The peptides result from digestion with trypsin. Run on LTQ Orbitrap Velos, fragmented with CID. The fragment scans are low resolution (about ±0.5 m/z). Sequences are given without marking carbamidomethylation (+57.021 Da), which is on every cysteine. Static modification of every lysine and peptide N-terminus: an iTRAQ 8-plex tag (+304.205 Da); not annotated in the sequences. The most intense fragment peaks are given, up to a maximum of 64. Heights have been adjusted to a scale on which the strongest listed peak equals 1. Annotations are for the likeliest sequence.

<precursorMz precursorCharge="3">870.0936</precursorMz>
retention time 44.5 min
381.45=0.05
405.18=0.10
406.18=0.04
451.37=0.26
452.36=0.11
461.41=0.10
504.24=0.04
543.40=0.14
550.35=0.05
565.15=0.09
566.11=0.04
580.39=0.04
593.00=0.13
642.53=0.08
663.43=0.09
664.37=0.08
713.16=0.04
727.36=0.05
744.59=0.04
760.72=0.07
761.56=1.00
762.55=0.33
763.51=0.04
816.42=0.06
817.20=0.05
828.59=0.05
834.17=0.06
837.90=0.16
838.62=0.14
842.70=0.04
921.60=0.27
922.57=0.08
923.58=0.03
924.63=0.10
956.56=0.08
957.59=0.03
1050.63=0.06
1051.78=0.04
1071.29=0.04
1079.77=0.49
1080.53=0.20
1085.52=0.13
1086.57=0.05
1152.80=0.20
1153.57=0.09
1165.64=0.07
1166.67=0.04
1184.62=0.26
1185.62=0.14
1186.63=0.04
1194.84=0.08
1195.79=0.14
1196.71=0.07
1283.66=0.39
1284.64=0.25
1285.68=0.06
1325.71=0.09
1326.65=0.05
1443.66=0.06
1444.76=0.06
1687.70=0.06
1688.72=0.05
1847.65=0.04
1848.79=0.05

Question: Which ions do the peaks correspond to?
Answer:
451.37 → y1
550.35 → y2
761.56 → y4
381.45 → y4^2
921.60 → y5
461.41 → y5^2
1050.63 → y6
1165.64 → y7
1325.71 → y8
663.43 → y8^2
580.39 → b2
727.36 → b3
828.59 → b4
956.56 → b5
1085.52 → b6
543.40 → b6^2
1184.62 → b7
593.00 → b7^2
1283.66 → b8
642.53 → b8^2
1443.66 → b9
1687.70 → b11
924.63 → b12^2
1079.77 → b15^2
744.59 → y4-NH3
922.57 → y5 13C
957.59 → b5 13C
1051.78 → y6 13C
1086.57 → b6 13C
1185.62 → b7 13C
1284.64 → b8 13C
1326.65 → y8 13C
1444.76 → b9 13C
1688.72 → b11 13C

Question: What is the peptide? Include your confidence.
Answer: FQM[Oxidation]TQEVVCDECPNVK [0.99]

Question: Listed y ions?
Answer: y1, y2, y4, y5, y6, y7 and y8.

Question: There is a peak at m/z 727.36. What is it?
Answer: The ion at m/z 727.36 is b3, corresponding to the first 3 residues (FQM), charge 1+.